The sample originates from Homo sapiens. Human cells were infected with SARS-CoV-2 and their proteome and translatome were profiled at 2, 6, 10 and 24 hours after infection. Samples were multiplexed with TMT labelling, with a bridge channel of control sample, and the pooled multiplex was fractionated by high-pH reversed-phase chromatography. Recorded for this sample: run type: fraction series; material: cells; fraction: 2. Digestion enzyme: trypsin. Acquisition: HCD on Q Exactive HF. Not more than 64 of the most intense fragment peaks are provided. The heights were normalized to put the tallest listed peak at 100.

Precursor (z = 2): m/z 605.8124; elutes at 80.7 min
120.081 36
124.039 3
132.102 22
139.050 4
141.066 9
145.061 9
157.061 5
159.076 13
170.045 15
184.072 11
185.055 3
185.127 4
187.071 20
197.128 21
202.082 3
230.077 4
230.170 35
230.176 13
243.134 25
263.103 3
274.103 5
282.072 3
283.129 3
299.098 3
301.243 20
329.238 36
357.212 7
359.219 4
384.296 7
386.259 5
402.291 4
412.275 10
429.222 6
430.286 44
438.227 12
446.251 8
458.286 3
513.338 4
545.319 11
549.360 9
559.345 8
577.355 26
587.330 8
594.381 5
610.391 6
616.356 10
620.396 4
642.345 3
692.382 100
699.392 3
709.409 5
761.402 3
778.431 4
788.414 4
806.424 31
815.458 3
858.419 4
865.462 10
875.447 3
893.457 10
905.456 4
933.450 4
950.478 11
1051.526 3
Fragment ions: y(1) at 132.102, b(1) at 329.238, b(2) at 430.286, b(3) at 577.355, b(4) at 692.382, b(5) at 806.424, b(6) at 893.457, b(7) at 950.478, y(2)-H2O at 243.134, b(2)-H2O at 412.275, b(3)-H2O at 559.345, b(5)-H2O at 788.414, b(6)-H2O at 875.447, b(7)-NH3 at 933.450, a(1) at 301.243, a(2) at 402.291, a(3) at 549.360, a(5) at 778.431, a(6) at 865.462, SG internal at 145.061, GE-CO internal at 159.076, NS-H2O internal at 184.072, GE internal at 187.071, NS internal at 202.082, DN internal at 230.077, FD internal at 263.103, SGE internal at 274.103, immonium F at 120.081, cleaved tag at 230.170
Proposed sequence: [TMT6plex]-VTFDNSGEL
Assignment confidence: confident, 99%
Not ruled out: none in contention
Monoisotopic mass: 1209.6080 Da
Backbone bonds with an ion: 8 of 8
Protein: Endonuclease domain-containing 1 protein (ENDOD1, O94919)
Protein positions: 492-500
Observed mass: 1209.610 Da
Order taken from the database: none